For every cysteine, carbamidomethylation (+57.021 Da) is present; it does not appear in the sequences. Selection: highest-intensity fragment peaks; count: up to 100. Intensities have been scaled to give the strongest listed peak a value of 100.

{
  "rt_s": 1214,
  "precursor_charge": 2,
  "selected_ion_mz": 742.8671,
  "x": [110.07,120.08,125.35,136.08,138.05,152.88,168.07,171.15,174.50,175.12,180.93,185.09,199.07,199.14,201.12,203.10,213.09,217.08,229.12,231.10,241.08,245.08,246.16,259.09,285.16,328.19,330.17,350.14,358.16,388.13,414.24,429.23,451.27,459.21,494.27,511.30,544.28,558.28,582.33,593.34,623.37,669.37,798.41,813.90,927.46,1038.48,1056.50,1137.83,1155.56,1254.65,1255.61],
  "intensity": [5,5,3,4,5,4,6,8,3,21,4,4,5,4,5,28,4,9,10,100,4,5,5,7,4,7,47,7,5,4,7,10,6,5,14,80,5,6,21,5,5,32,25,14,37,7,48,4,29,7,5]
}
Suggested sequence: TEVVEEESAPPAAR, probability 99%
Molecular formula: C62H101N17O25
Calculated mass: 1483.7155 Da
Peak labels:
ion	m/z
y1+	175.12
y2+	246.16
y4+	414.24
y5+	511.30
y6+	582.33
y7+	669.37
y8+	798.41
y9+	927.46
y10+	1056.50
y11+	1155.56
y12+	1254.65
b2+	231.10
b3+	330.17
b4+	429.23
b5+	558.28
y5-NH3+	494.27
y10-H2O+	1038.48
b2-H2O+	213.09
a2+	203.10
int(VV-CO)	171.15
int(ES-H2O)	199.07
int(VV)	199.14
int(EV-CO)	201.12
int(ES)	217.08
int(EV)	229.12
int(EE-H2O)	241.08
int(EE)	259.09
int(EVV)	328.19
int(VEE)	358.16
int(EEE)	388.13

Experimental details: Digestion was done with trypsin. Fragmentation type: HCD.